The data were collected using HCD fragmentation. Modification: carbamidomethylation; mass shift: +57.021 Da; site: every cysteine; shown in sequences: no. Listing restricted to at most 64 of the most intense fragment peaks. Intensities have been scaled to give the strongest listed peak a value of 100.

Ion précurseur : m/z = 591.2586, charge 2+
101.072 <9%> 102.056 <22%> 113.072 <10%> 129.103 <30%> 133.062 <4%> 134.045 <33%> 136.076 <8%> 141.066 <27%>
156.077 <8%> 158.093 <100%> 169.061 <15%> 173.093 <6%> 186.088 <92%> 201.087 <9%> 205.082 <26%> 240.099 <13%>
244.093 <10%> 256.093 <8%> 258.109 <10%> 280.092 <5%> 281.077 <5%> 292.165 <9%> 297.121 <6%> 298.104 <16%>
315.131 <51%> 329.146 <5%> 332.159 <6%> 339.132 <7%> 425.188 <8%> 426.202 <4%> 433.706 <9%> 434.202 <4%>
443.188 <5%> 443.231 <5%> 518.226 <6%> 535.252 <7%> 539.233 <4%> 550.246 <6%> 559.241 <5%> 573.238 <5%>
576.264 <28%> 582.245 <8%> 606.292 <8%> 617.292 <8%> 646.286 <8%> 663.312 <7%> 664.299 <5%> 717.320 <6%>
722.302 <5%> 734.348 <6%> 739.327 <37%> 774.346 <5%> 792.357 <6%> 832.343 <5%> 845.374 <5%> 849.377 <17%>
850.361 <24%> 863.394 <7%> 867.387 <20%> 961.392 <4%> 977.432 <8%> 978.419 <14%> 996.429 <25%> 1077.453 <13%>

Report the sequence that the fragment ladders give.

The neutral mass of the precursor (m/z 591.2586, 2+) is 1180.503 Da.

The y ions, taken from the C-terminus, build up from water plus a proton (19.018):
y1 134.045: +115.027 = D
y2 205.082: +71.037 = A
y? 576.264: +371.182 = a gap of unknown composition
y? 739.327: +163.063 = Y
y? 867.387: +128.060 = Q
y? 996.429: +129.042 = E
How far from the last y ion to MH+? 185.08 = a gap (could be A + N, or G + Q, in either order)

b series, N-terminal end first, starting from the mass of a proton (1.007):
b2 186.088: +185.081 = a gap (could be A + N, or G + Q, in either order)
b3 315.131: +129.043 = E
b4 443.188: +128.057 = Q
b6 734.348: +291.160 = a gap (could be K + Y, in either order)
b7 849.377: +115.029 = D
b8 977.432: +128.055 = Q
Last b -> MH+ - H2O (whole peptide): 186.07 = a gap (could be W, or A + D, or E + G, in either order)

From b 734.348, y 576.264 and the neutral mass: 128.09 = K

These steps get as far as [gap 185.081]EQYKDQAD, leaving the gaps open.

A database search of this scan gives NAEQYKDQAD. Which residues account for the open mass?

185.081 = NA (calculated 185.080)
Calculated mass 1180.500 Da; observed 1180.503 Da.

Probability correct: 0.99
Identified fragments: y1 = 134.045 | y2 = 205.082 | y5 = 576.264 | y6 = 739.327 | y7 = 867.387 | y8 = 996.429 | b2 = 186.088 | b3 = 315.131 | b4 = 443.188 | b6 = 734.348 | b7 = 849.377 | b7++ = 425.188 | b8 = 977.432 | y5-NH3 = 559.241 | y6-NH3 = 722.302 | y7-NH3 = 850.361 | y8-H2O = 978.419 | b2-NH3 = 169.061 | b3-H2O = 297.121 | b3-NH3 = 298.104 | b6-NH3 = 717.320 | b7-NH3 = 832.343 | a2 = 158.093 | AE-CO internal = 173.093 | AE internal = 201.087 | EQ-H2O internal = 240.099 | DQ internal = 244.093 | EQ internal = 258.109 | YK internal = 292.165 | AEQ internal = 329.146 | QYKD internal = 535.252 | Q immonium = 101.072 | E immonium = 102.056 | Y immonium = 136.076